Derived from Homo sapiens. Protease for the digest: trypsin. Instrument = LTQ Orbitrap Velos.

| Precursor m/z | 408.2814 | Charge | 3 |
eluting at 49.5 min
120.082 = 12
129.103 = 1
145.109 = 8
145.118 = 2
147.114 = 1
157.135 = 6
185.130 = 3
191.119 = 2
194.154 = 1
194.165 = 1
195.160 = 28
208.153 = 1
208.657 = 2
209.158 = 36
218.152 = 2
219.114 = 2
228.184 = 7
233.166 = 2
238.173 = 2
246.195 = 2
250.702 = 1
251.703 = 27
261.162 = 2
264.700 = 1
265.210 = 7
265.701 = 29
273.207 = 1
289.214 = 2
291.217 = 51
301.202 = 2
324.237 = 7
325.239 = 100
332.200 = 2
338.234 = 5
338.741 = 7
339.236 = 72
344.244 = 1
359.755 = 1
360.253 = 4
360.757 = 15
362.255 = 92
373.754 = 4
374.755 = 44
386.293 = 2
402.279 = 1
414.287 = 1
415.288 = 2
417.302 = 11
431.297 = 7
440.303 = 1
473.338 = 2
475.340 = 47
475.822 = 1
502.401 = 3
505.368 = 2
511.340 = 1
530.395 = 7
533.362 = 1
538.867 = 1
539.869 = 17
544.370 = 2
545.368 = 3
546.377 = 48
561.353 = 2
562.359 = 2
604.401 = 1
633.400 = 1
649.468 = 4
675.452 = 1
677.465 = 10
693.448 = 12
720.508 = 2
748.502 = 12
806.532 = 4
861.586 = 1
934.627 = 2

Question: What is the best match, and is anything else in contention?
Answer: (itraq4)-K(itraq4)LFALAK(itraq4) 0.99

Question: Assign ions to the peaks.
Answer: 291.217 [y1], 362.255 [y2], 475.340 [y3], 238.173 [y3^2+], 546.377 [y4], 693.448 [y5], 806.532 [y6], 209.158 [b1^2+], 530.395 [b2], 265.701 [b2^2+], 677.465 [b3], 339.236 [b3^2+], 748.502 [b4], 374.755 [b4^2+], 861.586 [b5], 431.297 [b5^2+], 273.207 [y1-18], 344.244 [y2-18], 502.401 [a2], 649.468 [a3], 720.508 [a4], 402.279 [parent-18^3+], 157.135 [internal AL-28], 185.130 [internal AL], 191.119 [internal FA-28], 219.114 [internal FA], 233.166 [internal LF-28], 261.162 [internal LF], 332.200 [internal LFA], 120.082 [immonium F], 145.109 [cleaved tag]

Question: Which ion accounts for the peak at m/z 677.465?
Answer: m/z 677.465 is assigned as b3, that is, the first 3 residues (KLF), charge 1+.

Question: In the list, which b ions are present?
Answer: b1, b2, b3, b4 and b5.

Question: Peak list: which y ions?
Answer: y1, y2, y3, y4, y5 and y6.